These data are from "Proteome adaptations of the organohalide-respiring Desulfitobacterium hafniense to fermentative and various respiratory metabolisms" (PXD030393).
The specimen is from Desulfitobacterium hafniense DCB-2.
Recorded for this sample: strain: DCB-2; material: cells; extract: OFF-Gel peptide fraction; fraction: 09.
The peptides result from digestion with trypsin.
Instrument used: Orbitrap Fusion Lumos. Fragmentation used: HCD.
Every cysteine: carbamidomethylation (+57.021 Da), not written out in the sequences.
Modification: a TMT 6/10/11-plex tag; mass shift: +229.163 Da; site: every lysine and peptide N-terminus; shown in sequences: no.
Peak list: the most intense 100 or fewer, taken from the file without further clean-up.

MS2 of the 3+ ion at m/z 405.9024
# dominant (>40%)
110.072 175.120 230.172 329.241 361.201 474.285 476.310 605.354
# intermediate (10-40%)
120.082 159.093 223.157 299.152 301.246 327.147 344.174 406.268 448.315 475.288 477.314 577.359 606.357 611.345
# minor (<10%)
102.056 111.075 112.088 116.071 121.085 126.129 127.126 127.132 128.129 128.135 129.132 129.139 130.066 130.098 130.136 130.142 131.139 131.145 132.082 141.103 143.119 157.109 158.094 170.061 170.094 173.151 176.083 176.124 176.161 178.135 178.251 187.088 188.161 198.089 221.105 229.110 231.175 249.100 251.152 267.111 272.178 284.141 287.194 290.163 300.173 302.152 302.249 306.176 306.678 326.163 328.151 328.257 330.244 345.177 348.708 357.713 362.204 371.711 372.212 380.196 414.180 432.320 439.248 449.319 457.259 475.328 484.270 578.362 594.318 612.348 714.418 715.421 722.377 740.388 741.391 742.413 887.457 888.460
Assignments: 175.120 -> y1 +R, 361.201 -> y2 +W, 474.285 -> y3 +I, 611.345 -> y4 +H, 306.176 -> y4++, 740.388 -> y5 +E, 887.457 -> y6 +F, 329.241 -> b1 +V, 476.310 -> b2 +F, 605.354 -> b3 +E, 742.413 -> b4 +H, 371.711 -> b4++, 157.109 -> y1-H2O, 158.094 -> y1-NH3, 344.174 -> y2-NH3, 457.259 -> y3-NH3, 594.318 -> y4-NH3, 722.377 -> y5-H2O, 301.246 -> a1, 448.315 -> a2, 577.359 -> a3, 714.418 -> a4, 223.157 -> int(HI-CO), 249.100 -> int(EH-H2O), 251.152 -> int(HI), 267.111 -> int(EH), 272.178 -> int(IW-CO), 300.173 -> int(IW), 380.196 -> int(EHI), 414.180 -> int(FEH), 102.056 -> Imm-E, 110.072 -> Imm-H, 112.088 -> Imm-R-NH3, 120.082 -> Imm-F, 159.093 -> Imm-W, 230.172 -> intact tag, 126.129 -> reporter ion, 127.126 -> reporter ion, 127.132 -> reporter ion, 128.129 -> reporter ion, 128.135 -> reporter ion, 129.132 -> reporter ion, 129.139 -> reporter ion, 130.136 -> reporter ion, 130.142 -> reporter ion, 131.139 -> reporter ion, 131.145 -> reporter ion, 111.075 -> Imm-H isotope, 121.085 -> Imm-F isotope, 176.124 -> y1 isotope, 231.175 -> intact tag isotope, 302.249 -> a1 isotope, 306.678 -> y4++ isotope, 330.244 -> b1 isotope, 345.177 -> y2-NH3 isotope, 362.204 -> y2 isotope, 372.212 -> b4++ isotope, 449.319 -> a2 isotope, 475.288 -> y3 isotope, 477.314 -> b2 isotope, 578.362 -> a3 isotope, 606.357 -> b3 isotope, 612.348 -> y4 isotope, 715.421 -> a4 isotope, 741.391 -> y5 isotope, 888.460 -> y6 isotope
Leading candidate: VFEHIWR
Reliability: near certain
Mods: only the fixed ones; Formula: C56[13C]4H87N14[15N]O12; Monoisotopic mass: 1214.6763 Da